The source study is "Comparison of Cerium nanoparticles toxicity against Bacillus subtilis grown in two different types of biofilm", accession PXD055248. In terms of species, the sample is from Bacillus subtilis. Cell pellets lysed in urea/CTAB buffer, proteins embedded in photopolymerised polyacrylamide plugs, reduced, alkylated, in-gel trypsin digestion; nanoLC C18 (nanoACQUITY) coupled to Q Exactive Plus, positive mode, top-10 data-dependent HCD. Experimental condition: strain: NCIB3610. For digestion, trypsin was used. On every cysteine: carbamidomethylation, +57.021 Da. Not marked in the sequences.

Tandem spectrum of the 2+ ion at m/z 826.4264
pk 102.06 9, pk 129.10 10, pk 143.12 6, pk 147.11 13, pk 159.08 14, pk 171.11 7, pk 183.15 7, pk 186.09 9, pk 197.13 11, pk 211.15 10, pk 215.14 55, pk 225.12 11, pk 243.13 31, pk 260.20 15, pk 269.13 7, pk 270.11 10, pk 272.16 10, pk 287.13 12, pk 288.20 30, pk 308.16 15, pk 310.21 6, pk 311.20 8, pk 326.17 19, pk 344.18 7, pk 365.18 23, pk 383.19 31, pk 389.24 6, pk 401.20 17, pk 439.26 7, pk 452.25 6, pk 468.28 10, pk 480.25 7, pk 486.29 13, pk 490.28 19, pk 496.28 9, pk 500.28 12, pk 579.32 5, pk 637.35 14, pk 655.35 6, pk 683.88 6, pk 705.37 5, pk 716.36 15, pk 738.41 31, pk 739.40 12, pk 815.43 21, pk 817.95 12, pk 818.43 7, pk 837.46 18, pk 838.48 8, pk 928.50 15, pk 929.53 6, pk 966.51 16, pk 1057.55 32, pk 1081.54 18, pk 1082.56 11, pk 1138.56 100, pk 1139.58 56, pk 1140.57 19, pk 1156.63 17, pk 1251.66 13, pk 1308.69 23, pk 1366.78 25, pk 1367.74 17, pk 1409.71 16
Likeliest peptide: ELTGLGDEVTFTEIK
Confidence: 99%
Molecular formula: C73H118N16O27; Calculated mass: 1650.8352 Da; Mass error: +1.8 ppm; Matched intensity: 52%; Bond coverage: 13 of 14; Measured neutral mass: 1650.838 Da
Peaks accounted for:
* 147.11 = y1
* 260.20 = y2
* 389.24 = y3
* 490.28 = y4
* 637.35 = y5
* 738.41 = y6
* 837.46 = y7
* 966.51 = y8
* 1081.54 = y9
* 1138.56 = y10
* 1251.66 = y11
* 1308.69 = y12
* 1409.71 = y13
* 705.37 = y13^2+
* 243.13 = b2
* 344.18 = b3
* 401.20 = b4
* 129.10 = y1-H2O
* 225.12 = b2-H2O
* 326.17 = b3-H2O
* 383.19 = b4-H2O
* 496.28 = b5-H2O
* 102.06 = a1
* 215.14 = a2
* 143.12 = internal-GL-CO
* 159.08 = internal-TG
* 171.11 = internal-GL
* 272.16 = internal-LTG